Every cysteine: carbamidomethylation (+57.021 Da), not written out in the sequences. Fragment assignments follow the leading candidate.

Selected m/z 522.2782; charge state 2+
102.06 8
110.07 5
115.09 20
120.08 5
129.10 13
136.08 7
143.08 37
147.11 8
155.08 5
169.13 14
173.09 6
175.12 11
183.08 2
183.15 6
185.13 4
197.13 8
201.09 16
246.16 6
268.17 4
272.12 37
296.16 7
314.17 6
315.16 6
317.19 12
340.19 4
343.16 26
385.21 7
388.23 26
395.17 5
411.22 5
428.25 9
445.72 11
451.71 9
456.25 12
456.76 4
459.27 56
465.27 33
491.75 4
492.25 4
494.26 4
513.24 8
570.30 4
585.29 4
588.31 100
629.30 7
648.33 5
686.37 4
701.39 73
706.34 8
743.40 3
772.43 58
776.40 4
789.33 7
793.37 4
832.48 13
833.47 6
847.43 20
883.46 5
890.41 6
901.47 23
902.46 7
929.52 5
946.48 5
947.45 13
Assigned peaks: 102.06 [imm E] | 115.09 [a2] | 143.08 [b2] | 173.09 [int AE-CO] | 175.12 [y1] | 183.08 [int AE-H2O] | 185.13 [int AL] | 201.09 [int AE] | 246.16 [y2] | 272.12 [b3] | 296.16 [int EAL-H2O] | 314.17 [int EAL] | 317.19 [y3] | 343.16 [b4] | 385.21 [int AEAL] | 388.23 [y4] | 459.27 [y5] | 570.30 [y6-H2O] | 585.29 [b6] | 588.31 [y6] | 701.39 [y7] | 772.43 [y8] | 883.46 [y9-H2O] | 901.47 [y9] | 902.46 [y9 isotope]
Sequences that fit:
#1 AAEALEAAAAR (99%)
Mods: none
Chemical formula: C43H74N14O16
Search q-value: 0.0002
Precursor neutral mass: 1042.542 Da
Residues whose order the peaks leave open: none

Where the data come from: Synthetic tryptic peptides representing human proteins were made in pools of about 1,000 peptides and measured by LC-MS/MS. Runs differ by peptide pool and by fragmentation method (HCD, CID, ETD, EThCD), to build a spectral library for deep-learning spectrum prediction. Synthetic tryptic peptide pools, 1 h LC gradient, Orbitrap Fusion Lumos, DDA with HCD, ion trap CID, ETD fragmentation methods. Sample conditions: run type: standard; material: synthetic tryptic peptide pool. The data were collected using HCD fragmentation. Origin: chemical peptide synthesis.